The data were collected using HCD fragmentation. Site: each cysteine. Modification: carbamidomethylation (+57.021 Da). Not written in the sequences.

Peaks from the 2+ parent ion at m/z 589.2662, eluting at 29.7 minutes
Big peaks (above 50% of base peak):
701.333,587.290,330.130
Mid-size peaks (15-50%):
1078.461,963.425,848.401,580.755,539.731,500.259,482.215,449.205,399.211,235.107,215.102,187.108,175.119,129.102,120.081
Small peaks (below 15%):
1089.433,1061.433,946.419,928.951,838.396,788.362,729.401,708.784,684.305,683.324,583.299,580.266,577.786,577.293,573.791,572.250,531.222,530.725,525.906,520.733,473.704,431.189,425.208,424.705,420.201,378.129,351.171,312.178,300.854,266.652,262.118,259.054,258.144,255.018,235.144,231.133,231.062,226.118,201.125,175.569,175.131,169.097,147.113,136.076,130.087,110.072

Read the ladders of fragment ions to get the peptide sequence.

The precursor appears at m/z 589.2662 with charge 2+; its neutral mass is 1176.518 Da.

The y ions, taken from the C-terminus, build up from water plus a proton (19.018):
y1 175.119: +156.101 = R
y2 312.178: +137.059 = H
y3 399.211: +87.033 = S
y4 500.259: +101.048 = T
y5 587.290: +87.031 = S
y6 701.333: +114.043 = N
y7 848.401: +147.068 = F
y8 963.425: +115.024 = D
y9 1078.461: +115.036 = D
Mass difference, last y ion to MH+: 99.06 = V

From a start of one proton (1.007), the b ions read from the N-terminal end:
b2 215.102: +214.095 = perhaps D + V (order unknown)
b3 330.130: +115.028 = D

Calculated mass 1176.516 Da; matched peptide VDDFNSTSHR.

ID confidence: confident
What each peak is:
175.119,y1
312.178,y2
399.211,y3
500.259,y4
587.290,y5
701.333,y6
351.171,y6²⁺
848.401,y7
424.705,y7²⁺
963.425,y8
482.215,y8²⁺
1078.461,y9
539.731,y9²⁺
215.102,b2
330.130,b3
683.324,y6-H2O
684.305,y6-NH3
473.704,y8-NH3²⁺
1061.433,y9-NH3
530.725,y9-H2O²⁺
531.222,y9-NH3²⁺
187.108,a2
580.266,parent-H2O²⁺
580.755,parent-NH3²⁺
231.062,int DD
262.118,int FN
378.129,int DDF
110.072,H immonium
120.081,F immonium